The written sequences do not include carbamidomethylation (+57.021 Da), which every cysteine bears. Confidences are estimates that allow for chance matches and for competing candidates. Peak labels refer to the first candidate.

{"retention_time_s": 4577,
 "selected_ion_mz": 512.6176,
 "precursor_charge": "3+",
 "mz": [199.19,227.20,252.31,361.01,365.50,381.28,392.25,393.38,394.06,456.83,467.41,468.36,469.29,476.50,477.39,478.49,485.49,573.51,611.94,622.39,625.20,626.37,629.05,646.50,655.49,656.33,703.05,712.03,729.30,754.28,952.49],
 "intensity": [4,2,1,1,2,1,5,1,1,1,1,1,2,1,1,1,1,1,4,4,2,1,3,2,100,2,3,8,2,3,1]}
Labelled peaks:
ion	m/z
y5	622.39
y11^2	611.94
y12^2	655.49
y13^2	712.03
b2	227.20
y13-H2O^2	703.05
b8-H2O^2	392.25
Best match: IISGNVCGLPQLHK (near certain, 99%)
Mods: only the fixed ones; Monoisotopic mass: 1534.8290 Da; Mass error: +1.3 ppm; Species: Drosophila melanogaster; Observed mass: 1534.831 Da; Order not shown by the fragments: G4-L9, P10-K14

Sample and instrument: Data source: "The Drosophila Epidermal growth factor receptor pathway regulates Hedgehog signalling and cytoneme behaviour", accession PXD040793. Source species: Drosophila melanogaster. Recorded for this sample: material: whole larvae; genotype: act-Gal4, Gal80ts > UAS-Ihog-RFP; treatment: RFP-Trap pull-down of Ihog-RFP; time: 18 h transgene expression; extract: RFP-Trap immunoprecipitate. Digest: trypsin. Data were collected with CID fragmentation on LTQ Orbitrap Velos. MS2 resolution: low (0.5 m/z tolerance).